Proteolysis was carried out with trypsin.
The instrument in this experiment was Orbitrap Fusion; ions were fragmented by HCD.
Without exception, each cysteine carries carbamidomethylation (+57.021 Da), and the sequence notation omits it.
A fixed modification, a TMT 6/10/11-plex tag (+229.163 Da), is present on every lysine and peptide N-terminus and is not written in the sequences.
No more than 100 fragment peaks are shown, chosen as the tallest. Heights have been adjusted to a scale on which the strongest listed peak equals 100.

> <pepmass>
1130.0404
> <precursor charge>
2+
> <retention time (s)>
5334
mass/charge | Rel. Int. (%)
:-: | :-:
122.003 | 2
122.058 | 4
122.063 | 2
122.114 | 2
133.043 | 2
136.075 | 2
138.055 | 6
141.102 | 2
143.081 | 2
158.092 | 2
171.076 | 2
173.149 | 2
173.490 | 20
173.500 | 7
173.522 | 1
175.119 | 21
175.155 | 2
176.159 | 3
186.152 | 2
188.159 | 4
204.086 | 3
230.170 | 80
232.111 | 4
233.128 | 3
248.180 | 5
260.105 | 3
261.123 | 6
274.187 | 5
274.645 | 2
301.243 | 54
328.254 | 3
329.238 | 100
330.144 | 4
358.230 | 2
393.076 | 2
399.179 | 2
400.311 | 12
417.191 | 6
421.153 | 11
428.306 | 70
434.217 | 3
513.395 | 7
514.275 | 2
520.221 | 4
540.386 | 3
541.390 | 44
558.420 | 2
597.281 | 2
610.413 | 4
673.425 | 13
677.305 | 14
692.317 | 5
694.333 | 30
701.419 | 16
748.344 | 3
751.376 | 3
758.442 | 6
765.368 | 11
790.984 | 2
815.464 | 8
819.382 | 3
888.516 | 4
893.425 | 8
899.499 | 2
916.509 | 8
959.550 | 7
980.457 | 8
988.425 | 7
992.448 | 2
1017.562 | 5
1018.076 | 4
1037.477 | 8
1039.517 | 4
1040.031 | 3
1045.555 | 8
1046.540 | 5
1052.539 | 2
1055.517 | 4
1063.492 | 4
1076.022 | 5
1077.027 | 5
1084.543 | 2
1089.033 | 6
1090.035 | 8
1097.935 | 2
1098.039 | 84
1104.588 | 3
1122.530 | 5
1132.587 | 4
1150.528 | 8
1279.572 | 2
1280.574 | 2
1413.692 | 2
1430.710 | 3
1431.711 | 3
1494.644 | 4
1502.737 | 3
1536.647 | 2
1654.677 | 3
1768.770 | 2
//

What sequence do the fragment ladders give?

The neutral mass of the precursor (m/z 1130.0404, 2+) is 2258.066 Da.

y-ion ladder, read starting at the C-terminus, from H2O plus a proton (19.018):
y1 175.119: +156.101 = R
y2 274.187: +99.068 = V
y3 434.217: +160.030 = C(+57.02)
y4 597.281: +163.064 = Y
y5 694.333: +97.052 = P
y6 765.368: +71.035 = A
y7 893.425: +128.057 = Q
y8 980.457: +87.032 = S
End of the y ladder to MH+: 1278.62 = a gap (residues unknown)

b ladder, read from the N-terminal end, beginning with a proton (1.007):
b1 329.238: +328.231 = V with the terminal +229.16
b2 428.306: +99.068 = V
b3 541.390: +113.084 = L/I
b4 701.419: +160.029 = C(+57.02)
b5 758.442: +57.023 = G
b6 815.464: +57.022 = G
b7 916.509: +101.045 = T
b8 1045.555: +129.046 = E
b9 1132.587: +87.032 = S

Given the precursor mass, the b ion at 1132.587 and the y ion at 980.457 break bonds that are 147.04 apart: M(+15.99)

The match is the peptide VVLCGGTESM[+15.9949]SQAPYCVR. Its calculated mass is 2258.070 Da. Telling L from I takes more than these masses.

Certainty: near certain
Interpreted peaks:
  175.12 y1
  274.19 y2
  434.22 y3
  597.28 y4
  694.33 y5
  765.37 y6
  893.43 y7
  980.46 y8
  329.24 b1
  428.31 b2
  541.39 b3
  701.42 b4
  758.44 b5
  815.46 b6
  916.51 b7
  1045.56 b8
  1132.59 b9
  158.09 y1-NH3
  417.19 y3-NH3
  677.31 y5-NH3
  748.34 y6-NH3
  1063.49 y9-CH4SO
  1150.53 y10-CH4SO
  1279.57 y11-CH4SO
  1430.71 b12-CH4SO
  301.24 a1
  400.31 a2
  513.40 a3
  673.43 a4
  888.52 a7
  1017.56 a8
  1104.59 a9
  1098.04 p-CH4SO++
  232.11 internal CV-CO
  233.13 internal PY-CO
  260.11 internal CV
  261.12 internal PY
  421.15 internal PYC
  520.22 internal PYCV
  133.04 C(cam) immonium
  136.08 Y immonium
  230.17 cleaved tag
  1280.57 y11-CH4SO M+1
  1431.71 b12-CH4SO M+1